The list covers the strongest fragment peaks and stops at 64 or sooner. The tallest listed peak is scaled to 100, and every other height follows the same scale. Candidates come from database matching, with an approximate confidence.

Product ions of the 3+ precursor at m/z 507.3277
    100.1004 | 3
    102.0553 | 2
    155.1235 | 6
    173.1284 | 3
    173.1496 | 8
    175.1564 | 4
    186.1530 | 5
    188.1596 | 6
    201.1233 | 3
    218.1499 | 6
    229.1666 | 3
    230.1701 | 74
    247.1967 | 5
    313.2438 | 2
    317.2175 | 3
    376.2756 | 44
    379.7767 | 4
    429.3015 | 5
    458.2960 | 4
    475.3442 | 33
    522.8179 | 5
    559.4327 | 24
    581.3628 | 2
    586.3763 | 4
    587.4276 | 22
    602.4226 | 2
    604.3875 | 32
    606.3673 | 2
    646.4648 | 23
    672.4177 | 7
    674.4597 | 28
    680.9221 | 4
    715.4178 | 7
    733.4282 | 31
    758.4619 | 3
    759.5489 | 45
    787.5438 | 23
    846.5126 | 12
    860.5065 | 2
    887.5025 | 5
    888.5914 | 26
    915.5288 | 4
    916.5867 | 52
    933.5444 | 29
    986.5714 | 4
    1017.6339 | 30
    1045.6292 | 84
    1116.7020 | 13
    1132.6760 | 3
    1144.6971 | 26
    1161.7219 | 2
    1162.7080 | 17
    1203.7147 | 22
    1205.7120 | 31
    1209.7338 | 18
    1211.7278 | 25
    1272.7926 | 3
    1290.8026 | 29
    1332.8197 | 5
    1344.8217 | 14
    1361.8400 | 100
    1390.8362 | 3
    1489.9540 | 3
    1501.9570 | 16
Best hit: (+229.16)-K(+229.16)SLEEVK(+229.16)
Match confidence: 0.99
Calculated mass: 1518.9590 Da
Explained intensity: 63%
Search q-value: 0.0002
Source protein: DNA-directed RNA polymerase subunit alpha (rpoA, P66705)
Protein positions: 294-300
Precursor neutral mass: 1518.961 Da
Residues the ladder does not order: none
Annotation: 102.0553 -> immonium E; 173.1284 -> int SL-CO; 201.1233 -> int SL; 230.1701 -> tag ion; 376.2756 -> y1; 475.3442 -> y2; 559.4327 -> a1; 586.3763 -> y3-H2O; 587.4276 -> b1; 604.3875 -> y3; 646.4648 -> a2; 674.4597 -> b2; 715.4178 -> y4-H2O; 733.4282 -> y4; 759.5489 -> a3; 787.5438 -> b3; 846.5126 -> y5; 888.5914 -> a4; 915.5288 -> y6-H2O; 916.5867 -> b4; 933.5444 -> y6; 1017.6339 -> a5; 1045.6292 -> b5; 1116.7020 -> a6; 1144.6971 -> b6

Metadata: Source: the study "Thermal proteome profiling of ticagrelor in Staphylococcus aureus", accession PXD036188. Taxonomy: Staphylococcus aureus. Recorded for this sample: tmt mix: ticagrelor doses and temperatures (2D thermal proteome profiling). The sample was digested using trypsin. Recorded on Q Exactive.